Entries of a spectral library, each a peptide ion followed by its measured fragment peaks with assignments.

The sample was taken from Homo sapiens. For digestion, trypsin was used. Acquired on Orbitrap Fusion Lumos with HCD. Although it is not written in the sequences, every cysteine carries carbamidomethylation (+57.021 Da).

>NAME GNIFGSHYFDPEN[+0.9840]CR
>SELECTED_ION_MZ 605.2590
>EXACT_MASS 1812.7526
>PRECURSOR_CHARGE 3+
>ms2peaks
147.113 ... 4
155.045 ... 13 b_2-NH3
172.072 ... 44 b_2
173.129 ... 11
175.090 ... 5
175.119 ... 7 y_1
200.140 ... 4
201.124 ... 4
203.085 ... 5
233.165 ... 7 int(IF-CO)
240.135 ... 20
257.161 ... 8 a_3
261.160 ... 4 int(IF)
282.120 ... 10 int(GSH)
285.156 ... 16 b_3
317.129 ... 5
335.150 ... 56 y_2
338.640 ... 22 y_5++
387.203 ... 15
401.194 ... 5
417.189 ... 4
419.226 ... 6
429.189 ... 7 int(FGSH)
444.261 ... 9
445.184 ... 8 int(GSHY)
450.177 ... 14 y_3
548.267 ... 8
549.304 ... 5
550.306 ... 5
563.227 ... 5 int(HYFD)
564.257 ... 8
579.220 ... 9 y_4
592.252 ... 15
619.749 ... 16 y_9++
648.372 ... 6
649.375 ... 8
650.259 ... 4
659.252 ... 4 y_5-NH3
663.265 ... 4 y_10++
676.273 ... 100 y_5
682.771 ... 4 y_11-H2O++
691.776 ... 42 y_11++
707.279 ... 21
734.364 ... 4
739.321 ... 5
756.305 ... 6 y_12-H2O++
765.310 ... 82 y_12++
791.300 ... 18 y_6
812.438 ... 6
821.852 ... 17 y_13++
854.347 ... 32
897.426 ... 5
925.476 ... 6
926.481 ... 14
938.368 ... 29 y_7
967.432 ... 9
998.473 ... 5
1009.478 ... 10
1029.489 ... 13
1048.402 ... 4
1101.431 ... 27 y_8
1121.469 ... 4 b_10-NH3
1138.496 ... 6 b_10
1195.469 ... 11
$$$$
Estimated confidence: 0.99

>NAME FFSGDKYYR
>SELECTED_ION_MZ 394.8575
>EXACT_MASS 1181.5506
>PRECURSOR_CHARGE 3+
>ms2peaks
117.066 ... 2 int(SG-CO)
120.081 ... 100 imm F
120.085 ... 1
120.089 ... 1
127.087 ... 1
129.102 ... 19
136.076 ... 3 imm Y
145.061 ... 3 int(SG)
147.113 ... 2
158.093 ... 1 y_1-NH3
162.092 ... 1
171.077 ... 1
173.129 ... 3
175.119 ... 9 y_1
195.149 ... 1
197.165 ... 1
200.085 ... 1
207.113 ... 7 int(FS-CO)
208.108 ... 2
209.092 ... 1
226.119 ... 4
235.108 ... 3 int(FS)
244.130 ... 2 int(DK)
260.088 ... 2 int(SGD)
267.150 ... 16 a_2
274.119 ... 1
274.645 ... 3
283.140 ... 2
283.177 ... 2
295.144 ... 2 b_2
306.661 ... 3 y_4-NH3++
315.174 ... 4 y_4++
321.156 ... 1 y_2-NH3
338.183 ... 10 y_2
366.215 ... 1
372.688 ... 4 y_5++
392.193 ... 1 y_6-H2O++
401.199 ... 11 y_6++
435.709 ... 5 y_7-H2O++
444.715 ... 42 y_7++
449.707 ... 2
501.246 ... 26 y_3
509.243 ... 3 y_8-H2O++
518.249 ... 14 y_8++
533.236 ... 1
547.298 ... 1
548.283 ... 16
551.247 ... 2
587.388 ... 3
612.315 ... 1 y_4-NH3
629.341 ... 13 y_4
661.367 ... 2
744.368 ... 6 y_5
784.365 ... 1 y_6-NH3
801.389 ... 12 y_6
870.410 ... 1 y_7-H2O
871.401 ... 1 y_7-NH3
888.420 ... 10 y_7
898.405 ... 1
$$$$
Estimated confidence: 0.99

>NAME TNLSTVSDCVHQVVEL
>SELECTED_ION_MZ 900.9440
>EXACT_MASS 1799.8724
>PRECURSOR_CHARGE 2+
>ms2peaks
155.081 ... 11
169.133 ... 8
171.076 ... 31
175.119 ... 12
188.103 ... 13 a_2
197.128 ... 8
198.087 ... 7 b_2-H2O
201.123 ... 14
215.139 ... 8
216.098 ... 100 b_2
226.118 ... 13
228.134 ... 16
229.118 ... 9
242.114 ... 8
243.134 ... 26 y_2-H2O
268.129 ... 9
270.181 ... 7
284.160 ... 16
299.136 ... 7
323.172 ... 9
327.201 ... 7 int(QVV)
329.182 ... 21 b_3
340.187 ... 7
353.220 ... 7
365.193 ... 9 int(VHQ)
398.205 ... 10 b_4-H2O
399.187 ... 7 b_4-NH3
464.213 ... 9
481.242 ... 7
499.252 ... 8 b_5-H2O
560.249 ... 9
653.324 ... 8
656.306 ... 7
671.340 ... 11
673.331 ... 11
724.401 ... 15 y_6
727.284 ... 16
770.403 ... 12
826.352 ... 29
856.542 ... 8
870.426 ... 8
873.446 ... 11
922.454 ... 8
925.423 ... 32
927.399 ... 9
953.470 ... 7
1014.437 ... 7
1026.469 ... 9
1054.461 ... 11
1113.500 ... 18
1114.518 ... 11
1123.594 ... 11
1127.514 ... 7
1185.559 ... 25 y_10
1212.572 ... 12
1271.602 ... 7
1284.626 ... 15 y_11
1341.610 ... 12
1342.611 ... 12 b_12
1385.665 ... 13 y_12
1418.675 ... 7
1441.672 ... 14 b_13
1472.705 ... 14 y_13
1540.737 ... 8 b_14
$$$$
Estimated confidence: 0.99

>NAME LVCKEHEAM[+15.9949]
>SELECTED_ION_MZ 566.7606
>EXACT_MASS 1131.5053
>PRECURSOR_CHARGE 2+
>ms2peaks
129.102 ... 5
133.043 ... 11 imm C(cam)
145.097 ... 5
166.053 ... 29 y_1
175.118 ... 5
178.222 ... 6
180.026 ... 2
185.165 ... 100 a_2
213.160 ... 21 b_2
237.090 ... 18 y_2
240.584 ... 2
267.110 ... 5 int(EH)
289.132 ... 9 int(CK)
294.035 ... 2
329.156 ... 7
348.122 ... 8 y_3-H2O
363.894 ... 3
373.191 ... 8 b_3
378.162 ... 5
396.151 ... 3 int(EHE)
396.224 ... 5
419.680 ... 2
427.696 ... 3
428.684 ... 13 y_7-CH4SO++
434.721 ... 4
438.200 ... 2
448.721 ... 4 b_7++
451.678 ... 6 y_7-H2O++
460.684 ... 38 y_7++
470.238 ... 5
478.220 ... 6 y_8-CH4SO++
484.236 ... 10 b_8++
499.227 ... 4
501.210 ... 3 y_8-H2O++
503.192 ... 10 y_4
510.218 ... 22 y_8++
521.250 ... 5
525.755 ... 3
534.760 ... 19 p-CH4SO++
555.235 ... 8 int(CKEH)
557.754 ... 6 p-H2O++
595.287 ... 3
612.310 ... 6
630.276 ... 3
630.330 ... 4 b_5
632.233 ... 7 y_5
633.799 ... 2
684.276 ... 20
696.329 ... 5 y_6-CH4SO
709.363 ... 4
755.314 ... 20
760.329 ... 19 y_6
767.385 ... 8 b_6
783.343 ... 3
838.350 ... 4
839.377 ... 8
854.381 ... 3
856.360 ... 23 y_7-CH4SO
866.397 ... 3
896.429 ... 10 b_7
902.347 ... 11 y_7-H2O
920.359 ... 84 y_7
967.464 ... 11 b_8
1019.427 ... 12 y_8
$$$$
Estimated confidence: 0.99